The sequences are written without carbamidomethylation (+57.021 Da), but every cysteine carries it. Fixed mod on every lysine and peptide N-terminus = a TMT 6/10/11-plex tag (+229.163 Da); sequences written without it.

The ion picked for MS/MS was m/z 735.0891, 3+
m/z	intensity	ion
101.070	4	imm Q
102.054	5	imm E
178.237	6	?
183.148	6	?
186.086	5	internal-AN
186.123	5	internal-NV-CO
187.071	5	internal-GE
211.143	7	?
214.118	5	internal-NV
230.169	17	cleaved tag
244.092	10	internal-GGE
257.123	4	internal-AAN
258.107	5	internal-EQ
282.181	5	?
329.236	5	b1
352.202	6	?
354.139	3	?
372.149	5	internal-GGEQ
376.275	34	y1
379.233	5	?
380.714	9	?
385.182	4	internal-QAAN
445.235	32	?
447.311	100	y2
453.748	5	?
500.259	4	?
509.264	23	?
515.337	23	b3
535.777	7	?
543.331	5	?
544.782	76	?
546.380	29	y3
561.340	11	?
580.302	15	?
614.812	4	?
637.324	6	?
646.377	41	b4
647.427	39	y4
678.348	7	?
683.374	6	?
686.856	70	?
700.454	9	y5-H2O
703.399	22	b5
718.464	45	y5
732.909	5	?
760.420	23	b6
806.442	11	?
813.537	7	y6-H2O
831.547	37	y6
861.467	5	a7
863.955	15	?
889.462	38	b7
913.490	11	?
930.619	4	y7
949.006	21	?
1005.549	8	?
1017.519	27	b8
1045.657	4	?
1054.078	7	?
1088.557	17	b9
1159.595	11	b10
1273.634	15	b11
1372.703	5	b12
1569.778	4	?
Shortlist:
* VSVMGGEQAANVLATVAK (99%)
Modified residues: only the fixed ones
Protein match: methylcrotonoyl-CoA carboxylase (MCCC2, A0ABI8ABF5)
Protein positions: 512-529
Organism: Felis catus

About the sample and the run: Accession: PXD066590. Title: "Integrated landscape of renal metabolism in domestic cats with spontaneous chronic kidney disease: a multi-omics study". This one is from Felis catus. Experimental condition: material: kidney cortex. Digest: trypsin. Spectra from Orbitrap Fusion Lumos.